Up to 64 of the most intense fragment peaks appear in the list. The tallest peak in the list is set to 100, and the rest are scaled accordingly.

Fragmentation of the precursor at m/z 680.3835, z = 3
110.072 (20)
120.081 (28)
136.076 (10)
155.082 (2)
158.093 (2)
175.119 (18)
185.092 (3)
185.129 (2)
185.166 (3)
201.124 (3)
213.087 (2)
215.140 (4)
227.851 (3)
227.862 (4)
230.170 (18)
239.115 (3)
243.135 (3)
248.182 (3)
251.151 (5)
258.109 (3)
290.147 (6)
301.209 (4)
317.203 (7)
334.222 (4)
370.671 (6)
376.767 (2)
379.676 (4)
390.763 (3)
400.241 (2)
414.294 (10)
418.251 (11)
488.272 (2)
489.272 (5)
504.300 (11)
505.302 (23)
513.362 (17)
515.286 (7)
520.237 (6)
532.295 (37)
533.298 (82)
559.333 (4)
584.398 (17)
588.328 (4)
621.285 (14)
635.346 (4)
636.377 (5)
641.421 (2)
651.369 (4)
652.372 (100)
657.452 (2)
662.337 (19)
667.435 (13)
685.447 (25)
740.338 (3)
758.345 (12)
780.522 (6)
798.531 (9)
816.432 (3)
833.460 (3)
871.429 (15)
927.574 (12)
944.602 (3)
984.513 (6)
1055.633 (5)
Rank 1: (+229.16)-ALVATLEQILHTTEDR
Confidence: very strong
Not ruled out: nothing close
Theoretical neutral mass: 2038.1262 Da; Intensity explained: 37%; Bonds covered: 14 of 15; From protein: Endoribonuclease Dcr-1 (Dcr-1, Q9VCU9)
What each peak is:
b5: 685.447
imm H: 110.072
tag ion: 230.170
y1: 175.119
b4: 584.398
b3: 513.362
y7: 871.429
y5: 621.285
b5-H2O: 667.435
y6: 758.345
b7: 927.574
b2: 414.294
b6: 798.531
y2: 290.147
y4: 520.237
y8: 984.513
b6-H2O: 780.522
y6-H2O^2: 370.671
b8: 1055.633
b1: 301.209
y6^2: 379.676
y6-H2O: 740.338
y1-NH3: 158.093
a5: 657.452

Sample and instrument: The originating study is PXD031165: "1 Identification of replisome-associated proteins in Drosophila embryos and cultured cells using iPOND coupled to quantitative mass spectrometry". The sample material stems from Drosophila melanogaster. Conditions of this sample: extract: iPOND streptavidin pull-down of EdU-labelled nascent chromatin; multiplexed conditions: EdU pulse and thymidine chase replicates. The enzyme used for digestion was trypsin. Fragmentation used: HCD.